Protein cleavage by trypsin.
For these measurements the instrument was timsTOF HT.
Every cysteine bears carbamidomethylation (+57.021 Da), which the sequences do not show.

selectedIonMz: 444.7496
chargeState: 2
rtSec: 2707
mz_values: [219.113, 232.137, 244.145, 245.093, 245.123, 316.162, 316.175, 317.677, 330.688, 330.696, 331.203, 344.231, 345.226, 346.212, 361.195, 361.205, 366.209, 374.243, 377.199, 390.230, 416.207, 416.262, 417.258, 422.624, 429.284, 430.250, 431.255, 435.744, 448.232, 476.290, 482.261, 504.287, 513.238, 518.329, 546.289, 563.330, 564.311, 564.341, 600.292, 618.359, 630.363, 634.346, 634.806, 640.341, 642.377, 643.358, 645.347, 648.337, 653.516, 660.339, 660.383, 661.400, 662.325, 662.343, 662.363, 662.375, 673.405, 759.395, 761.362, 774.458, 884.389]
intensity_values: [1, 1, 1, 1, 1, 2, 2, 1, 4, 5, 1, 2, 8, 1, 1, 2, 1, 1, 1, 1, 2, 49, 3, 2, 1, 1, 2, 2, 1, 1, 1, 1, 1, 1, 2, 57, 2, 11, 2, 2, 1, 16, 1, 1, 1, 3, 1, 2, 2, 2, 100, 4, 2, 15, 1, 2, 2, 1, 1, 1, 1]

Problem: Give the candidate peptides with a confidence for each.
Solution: DLPFALGR [99%]

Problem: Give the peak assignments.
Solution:
660.383: y6
563.330: y5
416.262: y4
345.226: y3
330.696: y6++
643.358: y6-NH3
435.744: parent-H2O++
219.113: FA internal

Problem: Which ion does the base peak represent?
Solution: At m/z 660.383 the ion is y6, which denotes the last 6 residues (PFALGR), charge 1+.